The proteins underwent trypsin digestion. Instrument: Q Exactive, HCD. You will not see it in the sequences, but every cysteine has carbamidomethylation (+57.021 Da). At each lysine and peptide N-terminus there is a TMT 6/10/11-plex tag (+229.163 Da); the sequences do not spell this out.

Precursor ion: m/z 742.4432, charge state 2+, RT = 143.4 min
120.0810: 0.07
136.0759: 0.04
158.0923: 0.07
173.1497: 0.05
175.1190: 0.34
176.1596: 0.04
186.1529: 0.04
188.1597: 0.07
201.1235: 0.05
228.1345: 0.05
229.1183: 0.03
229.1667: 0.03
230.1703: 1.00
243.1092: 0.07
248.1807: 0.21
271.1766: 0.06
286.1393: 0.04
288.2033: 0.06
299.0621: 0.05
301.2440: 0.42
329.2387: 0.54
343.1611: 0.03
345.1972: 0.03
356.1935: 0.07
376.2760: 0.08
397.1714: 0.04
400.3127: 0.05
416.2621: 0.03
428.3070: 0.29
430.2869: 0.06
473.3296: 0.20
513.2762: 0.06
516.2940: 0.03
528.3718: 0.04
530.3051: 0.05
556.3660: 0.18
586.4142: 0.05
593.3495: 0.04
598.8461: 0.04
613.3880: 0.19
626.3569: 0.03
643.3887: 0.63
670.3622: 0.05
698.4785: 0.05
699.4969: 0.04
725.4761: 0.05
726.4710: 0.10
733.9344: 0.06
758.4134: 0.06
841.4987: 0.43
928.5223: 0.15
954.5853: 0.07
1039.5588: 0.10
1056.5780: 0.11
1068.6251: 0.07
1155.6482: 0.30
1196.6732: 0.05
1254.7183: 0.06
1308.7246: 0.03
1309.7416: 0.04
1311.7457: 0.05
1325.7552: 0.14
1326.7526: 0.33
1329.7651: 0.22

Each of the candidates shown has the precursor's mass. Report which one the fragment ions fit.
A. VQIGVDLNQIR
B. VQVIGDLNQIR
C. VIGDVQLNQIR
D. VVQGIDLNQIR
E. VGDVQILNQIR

Select D (VVQGIDLNQIR). b and y ion matches: 14 for A, 16 for B, 12 for C, 18 for D and 12 for E.

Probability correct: 99%
What each peak is: 158.0923 -> y1-NH3, 175.1190 -> y1, 201.1235 -> internal ID-CO, 228.1345 -> internal VQ, 229.1183 -> internal ID, 230.1703 -> intact tag, 243.1092 -> internal NQ, 271.1766 -> y2-NH3, 286.1393 -> internal GID, 288.2033 -> y2, 301.2440 -> a1, 329.2387 -> b1, 343.1611 -> internal DLN, 356.1935 -> internal LNQ, 400.3127 -> a2, 416.2621 -> y3, 428.3070 -> b2, 513.2762 -> y4-NH3, 528.3718 -> a3, 530.3051 -> y4, 556.3660 -> b3, 613.3880 -> b4, 626.3569 -> y5-NH3, 643.3887 -> y5, 698.4785 -> a5, 726.4710 -> b5, 733.9344 -> prec-NH3++, 758.4134 -> y6, 841.4987 -> b6, 928.5223 -> y8, 954.5853 -> b7, 1039.5588 -> y9-NH3, 1056.5780 -> y9, 1068.6251 -> b8, 1155.6482 -> y10, 1196.6732 -> b9